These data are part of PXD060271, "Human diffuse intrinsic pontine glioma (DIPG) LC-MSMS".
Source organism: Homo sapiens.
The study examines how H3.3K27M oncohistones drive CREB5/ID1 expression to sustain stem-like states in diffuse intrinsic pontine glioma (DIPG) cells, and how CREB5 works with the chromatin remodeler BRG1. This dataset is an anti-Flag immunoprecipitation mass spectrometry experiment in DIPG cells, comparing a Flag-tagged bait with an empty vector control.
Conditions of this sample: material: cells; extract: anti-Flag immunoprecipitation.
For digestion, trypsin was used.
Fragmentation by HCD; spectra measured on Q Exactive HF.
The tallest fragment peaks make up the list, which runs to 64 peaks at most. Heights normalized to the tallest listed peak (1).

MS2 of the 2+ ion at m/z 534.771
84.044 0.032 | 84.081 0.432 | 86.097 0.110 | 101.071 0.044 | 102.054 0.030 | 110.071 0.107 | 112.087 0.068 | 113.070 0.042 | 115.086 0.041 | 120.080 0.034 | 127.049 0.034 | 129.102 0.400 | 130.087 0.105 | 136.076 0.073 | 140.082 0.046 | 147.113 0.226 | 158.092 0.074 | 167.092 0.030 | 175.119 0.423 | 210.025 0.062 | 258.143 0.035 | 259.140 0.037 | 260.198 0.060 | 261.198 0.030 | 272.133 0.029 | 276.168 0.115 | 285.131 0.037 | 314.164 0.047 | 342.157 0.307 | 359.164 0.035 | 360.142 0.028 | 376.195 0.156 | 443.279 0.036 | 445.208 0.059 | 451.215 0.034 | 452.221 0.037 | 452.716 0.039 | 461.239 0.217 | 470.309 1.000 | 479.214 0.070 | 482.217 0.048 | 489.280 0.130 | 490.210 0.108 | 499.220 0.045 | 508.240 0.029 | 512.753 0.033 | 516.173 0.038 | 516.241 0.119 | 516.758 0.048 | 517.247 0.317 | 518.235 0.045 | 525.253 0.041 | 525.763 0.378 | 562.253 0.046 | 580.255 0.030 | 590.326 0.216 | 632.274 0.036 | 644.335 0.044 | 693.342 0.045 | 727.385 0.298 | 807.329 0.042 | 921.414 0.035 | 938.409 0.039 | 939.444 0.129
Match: FH(+57.02)HTIGGSR [fair, 70%]
Precursor neutral mass: 1067.527 Da
Peak annotations:
m/z 175.119: y1
m/z 525.763: precursor-H2O++
m/z 342.157: b2
m/z 727.385: y7
m/z 461.239: y8++
m/z 590.326: y6
m/z 376.195: y4
m/z 489.280: y5
m/z 86.097: immonium L/I
m/z 110.071: immonium H
m/z 158.092: y1-NH3
m/z 479.214: b3
m/z 112.087: immonium R-NH3
m/z 314.164: a2
m/z 562.253: b4-H2O
m/z 693.342: b5
m/z 452.716: y8-NH3++
m/z 359.164: y4-NH3
m/z 451.215: a3
m/z 120.080: immonium F
m/z 580.255: b4